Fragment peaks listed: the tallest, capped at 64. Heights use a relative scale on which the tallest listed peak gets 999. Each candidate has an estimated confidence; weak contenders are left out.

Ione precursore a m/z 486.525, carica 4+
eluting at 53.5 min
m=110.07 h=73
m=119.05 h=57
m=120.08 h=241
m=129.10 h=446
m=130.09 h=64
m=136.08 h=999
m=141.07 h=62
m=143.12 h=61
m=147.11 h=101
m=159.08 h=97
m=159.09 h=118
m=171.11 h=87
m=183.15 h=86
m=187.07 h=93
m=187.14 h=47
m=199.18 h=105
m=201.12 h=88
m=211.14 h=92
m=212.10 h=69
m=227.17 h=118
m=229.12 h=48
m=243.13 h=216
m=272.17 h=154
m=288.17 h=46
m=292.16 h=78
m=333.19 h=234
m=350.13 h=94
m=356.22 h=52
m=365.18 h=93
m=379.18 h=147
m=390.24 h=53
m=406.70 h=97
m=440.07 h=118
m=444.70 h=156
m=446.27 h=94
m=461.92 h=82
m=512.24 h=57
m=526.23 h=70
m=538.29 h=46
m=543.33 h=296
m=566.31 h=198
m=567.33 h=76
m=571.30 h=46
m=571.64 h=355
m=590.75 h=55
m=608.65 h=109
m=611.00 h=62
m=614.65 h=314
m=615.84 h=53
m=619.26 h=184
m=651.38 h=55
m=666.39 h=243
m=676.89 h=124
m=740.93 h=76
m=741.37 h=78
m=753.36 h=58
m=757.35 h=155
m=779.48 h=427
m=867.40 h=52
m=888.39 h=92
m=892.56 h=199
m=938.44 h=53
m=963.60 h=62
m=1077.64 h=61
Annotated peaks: 147.11 -> y1 +K, 567.33 -> y4 +RYT, 666.39 -> y5 +V, 779.48 -> y6 +L, 390.24 -> y6++, 892.56 -> y7 +L, 963.60 -> y8 +A, 1077.64 -> y9 +N, 676.89 -> y11++ +FQ, 740.93 -> y12++ +K, 171.11 -> b2 +LG, 129.10 -> y1-H2O, 130.09 -> y1-NH3, 143.12 -> a2, 350.13 -> int(GEY), 120.08 -> imm(F), 136.08 -> imm(Y)
Leading candidate: LGEYKFQNALLVRYTK (prob. 0.99)
Theoretical neutral mass: 1942.0676 Da
Matched intensity: 40%
Backbone bonds with an ion: 10 of 15
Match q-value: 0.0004
Species: Homo sapiens
Precursor neutral mass: 1942.071 Da
Stretches of unproven order: L1-G2, E3-Y4, F6-Q7, R13-T15

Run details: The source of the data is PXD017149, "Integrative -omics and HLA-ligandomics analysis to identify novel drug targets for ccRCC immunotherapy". Derived from Homo sapiens. Protease digestion: not performed. Fragmentation by HCD; spectra measured on LTQ Orbitrap.